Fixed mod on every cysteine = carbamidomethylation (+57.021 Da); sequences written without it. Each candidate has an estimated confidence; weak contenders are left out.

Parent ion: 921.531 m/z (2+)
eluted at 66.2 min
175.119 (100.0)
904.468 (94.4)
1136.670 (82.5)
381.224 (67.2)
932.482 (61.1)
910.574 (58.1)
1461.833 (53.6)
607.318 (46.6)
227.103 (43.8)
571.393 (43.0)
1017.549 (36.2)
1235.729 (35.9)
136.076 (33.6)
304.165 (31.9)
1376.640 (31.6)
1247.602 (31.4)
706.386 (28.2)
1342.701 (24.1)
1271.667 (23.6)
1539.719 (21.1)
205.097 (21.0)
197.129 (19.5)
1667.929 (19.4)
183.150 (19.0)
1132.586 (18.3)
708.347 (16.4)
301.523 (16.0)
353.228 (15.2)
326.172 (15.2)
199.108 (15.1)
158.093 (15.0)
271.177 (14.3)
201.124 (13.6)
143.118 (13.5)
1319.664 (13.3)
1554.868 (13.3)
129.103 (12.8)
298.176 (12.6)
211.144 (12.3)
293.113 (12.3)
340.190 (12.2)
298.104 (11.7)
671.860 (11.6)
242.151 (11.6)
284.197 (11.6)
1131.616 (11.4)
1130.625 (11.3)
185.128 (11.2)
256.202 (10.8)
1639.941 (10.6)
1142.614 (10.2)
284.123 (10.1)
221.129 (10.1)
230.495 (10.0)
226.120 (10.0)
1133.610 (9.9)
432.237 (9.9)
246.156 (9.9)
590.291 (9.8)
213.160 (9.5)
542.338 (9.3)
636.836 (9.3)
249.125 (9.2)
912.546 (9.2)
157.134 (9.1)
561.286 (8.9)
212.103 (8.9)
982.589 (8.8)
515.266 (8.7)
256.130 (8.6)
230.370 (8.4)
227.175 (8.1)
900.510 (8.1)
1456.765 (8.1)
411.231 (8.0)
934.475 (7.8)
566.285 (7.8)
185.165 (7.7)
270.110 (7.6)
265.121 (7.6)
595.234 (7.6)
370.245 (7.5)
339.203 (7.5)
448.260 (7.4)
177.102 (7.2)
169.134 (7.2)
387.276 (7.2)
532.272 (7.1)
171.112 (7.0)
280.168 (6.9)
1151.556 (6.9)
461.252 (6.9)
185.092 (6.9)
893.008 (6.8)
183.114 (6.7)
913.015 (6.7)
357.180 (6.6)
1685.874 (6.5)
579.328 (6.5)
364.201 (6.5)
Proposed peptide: [-17.0265]-QLRPEVPEPLEALVLR - 99%
PTMs: cyclisation to pyroglutamate on the N-terminus
Cleavages seen: 11 of 15
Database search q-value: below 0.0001
Species: Streptomyces peucetius
Measured neutral mass: 1841.047 Da
Residues the ladder does not order: Q1-R3, P4-E5, P7-E8
Ion assignments: y1 (175.119), y3 (387.276), y5 (571.393), y8 (910.574), y10 (1136.670), y11 (1235.729), y13 (1461.833), b3 (381.224), b5 (607.318), b6 (706.386), b8 (932.482), b9(2+) (515.266), b10 (1142.614), b11 (1271.667), b12 (1342.701), b12(2+) (671.860), b14 (1554.868), b15 (1667.929), y1-NH3 (158.093), y2-NH3 (271.177), y3-NH3 (370.245), b3-NH3 (364.201), b4-NH3 (461.252), b5-NH3 (590.291), a2 (197.129), a3 (353.228), a5 (579.328), a15 (1639.941), parent-NH3(2+) (913.015), int(AL-CO) (157.134), int(PL-CO) (183.150), int(AL) (185.128), int(LV-CO) (185.165), int(PE-CO) (199.108), int(PL) (211.144), int(LV) (213.160), int(PE) (227.103), int(ALV) (284.197), int(PEV) (326.172), int(EPL) (340.190), int(PEPLE) (566.285)
Further peaks fit a co-eluting peptide: FGVYEDDLPVFEWAR (2+, m/z 921.94): b2 (205.097), y2 (246.156), b3 (304.165), y3 (432.237), y5 (708.347), y7 (904.468), y8 (1017.549), y9 (1132.586), y10 (1247.602), y11 (1376.640), y12 (1539.719)

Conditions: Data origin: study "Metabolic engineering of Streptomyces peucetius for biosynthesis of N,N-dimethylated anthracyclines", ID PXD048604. Sample origin: Streptomyces peucetius subsp. caesius. The proteins underwent trypsin digestion. MS instrument: Q Exactive HF | fragmentation: HCD.